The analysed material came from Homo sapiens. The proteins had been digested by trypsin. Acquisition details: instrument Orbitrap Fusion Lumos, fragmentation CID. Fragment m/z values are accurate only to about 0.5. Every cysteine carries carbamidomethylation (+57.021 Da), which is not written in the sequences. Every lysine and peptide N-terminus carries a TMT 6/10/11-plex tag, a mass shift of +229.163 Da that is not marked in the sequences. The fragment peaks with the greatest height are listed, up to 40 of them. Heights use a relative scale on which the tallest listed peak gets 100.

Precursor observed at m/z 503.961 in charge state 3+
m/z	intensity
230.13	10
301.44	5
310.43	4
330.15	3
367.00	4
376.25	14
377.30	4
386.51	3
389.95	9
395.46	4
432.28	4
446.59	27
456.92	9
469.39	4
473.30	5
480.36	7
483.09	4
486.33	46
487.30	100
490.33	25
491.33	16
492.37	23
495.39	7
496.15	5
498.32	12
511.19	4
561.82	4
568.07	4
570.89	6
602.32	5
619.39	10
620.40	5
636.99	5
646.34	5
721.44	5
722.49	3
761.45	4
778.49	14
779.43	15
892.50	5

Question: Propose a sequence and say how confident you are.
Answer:
  GVTSFGLENK [0.99]

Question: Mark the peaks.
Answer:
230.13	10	?
301.44	5	?
310.43	4	?
330.15	3	?
367.00	4	?
376.25	14	y(1)
377.30	4	y(1) M+1
386.51	3	?
389.95	9	b(6)²⁺
395.46	4	y(5)²⁺
432.28	4	?
446.59	27	b(7)²⁺
456.92	9	?
469.39	4	?
473.30	5	y(2)-NH3
480.36	7	?
483.09	4	?
486.33	46	?
487.30	100	b(3)
490.33	25	y(2)
491.33	16	?
492.37	23	?
495.39	7	?
496.15	5	?
498.32	12	precursor-H2O³⁺
511.19	4	?
561.82	4	?
568.07	4	?
570.89	6	?
602.32	5	y(3)-NH3
619.39	10	y(3)
620.40	5	y(3) M+1
636.99	5	?
646.34	5	?
721.44	5	b(5)
722.49	3	?
761.45	4	?
778.49	14	b(6)
779.43	15	?
892.50	5	?

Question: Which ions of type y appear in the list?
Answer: y1, y2, y3 and y5.

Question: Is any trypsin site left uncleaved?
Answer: No missed cleavages.